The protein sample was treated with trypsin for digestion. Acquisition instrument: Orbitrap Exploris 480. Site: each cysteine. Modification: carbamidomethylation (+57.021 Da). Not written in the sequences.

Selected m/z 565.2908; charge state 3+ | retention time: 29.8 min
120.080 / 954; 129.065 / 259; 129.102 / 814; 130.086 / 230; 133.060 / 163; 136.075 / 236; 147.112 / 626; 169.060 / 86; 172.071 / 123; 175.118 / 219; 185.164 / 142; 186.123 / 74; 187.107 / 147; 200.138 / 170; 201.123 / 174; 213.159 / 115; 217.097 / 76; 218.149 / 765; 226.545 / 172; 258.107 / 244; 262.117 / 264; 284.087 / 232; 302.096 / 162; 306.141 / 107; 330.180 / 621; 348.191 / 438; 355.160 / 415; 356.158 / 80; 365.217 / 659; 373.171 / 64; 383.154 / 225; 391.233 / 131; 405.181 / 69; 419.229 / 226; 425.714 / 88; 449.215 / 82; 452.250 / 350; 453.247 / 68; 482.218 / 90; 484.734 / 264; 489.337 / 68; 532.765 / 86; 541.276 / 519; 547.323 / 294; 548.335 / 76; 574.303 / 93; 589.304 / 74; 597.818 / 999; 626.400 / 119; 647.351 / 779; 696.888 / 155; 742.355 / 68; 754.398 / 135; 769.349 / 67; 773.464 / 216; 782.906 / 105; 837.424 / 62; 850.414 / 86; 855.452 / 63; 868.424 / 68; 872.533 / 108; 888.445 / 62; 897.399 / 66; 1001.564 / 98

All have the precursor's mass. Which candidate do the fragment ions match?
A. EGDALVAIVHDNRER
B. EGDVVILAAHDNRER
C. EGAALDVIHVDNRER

Choose B, EGDVVILAAHDNRER. Compare the matched b and y ions: 6 for A, 11 for B and 5 for C.

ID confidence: 99%
Matched peaks:
- y_1, 175.118
- y_4, 574.303
- y_7 2+, 449.215
- y_8 2+, 484.734
- y_9 2+, 541.276
- y_10 2+, 597.818
- y_11 2+, 647.351
- y_12 2+, 696.888
- y_13 2+, 754.398
- y_14 2+, 782.906
- b_3, 302.096
- y_6-NH3 2+, 405.181
- y_9-NH3 2+, 532.765
- y_10-NH3 2+, 589.304
- b_2-H2O, 169.060
- b_3-H2O, 284.087
- b_4-H2O, 383.154
- b_5-H2O, 482.218